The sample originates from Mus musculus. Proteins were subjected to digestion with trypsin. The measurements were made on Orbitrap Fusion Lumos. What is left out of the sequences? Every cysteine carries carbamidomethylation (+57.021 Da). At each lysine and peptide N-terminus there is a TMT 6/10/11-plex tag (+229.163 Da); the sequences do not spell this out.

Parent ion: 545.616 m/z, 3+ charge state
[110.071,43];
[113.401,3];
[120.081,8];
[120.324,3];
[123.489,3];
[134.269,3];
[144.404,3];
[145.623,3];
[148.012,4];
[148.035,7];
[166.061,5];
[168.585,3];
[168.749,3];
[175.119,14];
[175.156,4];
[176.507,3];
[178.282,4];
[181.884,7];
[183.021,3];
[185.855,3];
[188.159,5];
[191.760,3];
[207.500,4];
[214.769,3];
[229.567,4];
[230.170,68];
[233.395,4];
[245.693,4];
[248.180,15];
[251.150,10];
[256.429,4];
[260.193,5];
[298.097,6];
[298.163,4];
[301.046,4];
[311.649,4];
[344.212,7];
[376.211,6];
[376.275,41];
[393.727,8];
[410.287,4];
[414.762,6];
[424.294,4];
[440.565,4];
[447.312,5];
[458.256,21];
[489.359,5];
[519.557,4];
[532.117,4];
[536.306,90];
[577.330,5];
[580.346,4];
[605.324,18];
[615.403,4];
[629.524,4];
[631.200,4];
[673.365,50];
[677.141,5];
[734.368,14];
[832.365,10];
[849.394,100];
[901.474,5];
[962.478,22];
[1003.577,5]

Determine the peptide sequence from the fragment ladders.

The precursor's neutral mass is 1633.826 Da, given m/z 545.616 and charge 3+.

y-ion series, C-terminus onward, starting at 19.018 (water plus a proton):
y1 376.275: +357.257 = K(+229.16)
y2 536.306: +160.031 = C(+57.02)
y3 673.365: +137.059 = H
y5 901.474: +228.109 = a gap, perhaps D + L/I, or E + V, or M + P
Remainder from the last y ion to MH+: 733.36 = an unassigned stretch

b-ion series, N-terminus onward, starting at 1.007 (a proton):
b1 344.212: +343.205 = N with the terminal +229.16
b2 458.256: +114.044 = N
b3 605.324: +147.068 = F
b4 734.368: +129.044 = E
b5 849.394: +115.026 = D
b6 962.478: +113.084 = L/I
Last b ion to whole peptide (MH+, less water): 654.34 = an unassigned stretch

With a calculated mass of 1633.829 Da, NNFEDLHCK is the matched peptide. The mass differences alone cannot distinguish L from I.

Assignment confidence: very high
Peak labels: 376.28 [y1]; 536.31 [y2]; 673.37 [y3]; 393.73 [y4(2+)]; 901.47 [y5]; 344.21 [b1]; 458.26 [b2]; 605.32 [b3]; 734.37 [b4]; 849.39 [b5]; 962.48 [b6]; 832.37 [b5-NH3]; 577.33 [a3]; 251.15 [internal-LH]; 298.10 [internal-HC]; 110.07 [imm. H]; 120.08 [imm. F]; 230.17 [cleaved tag]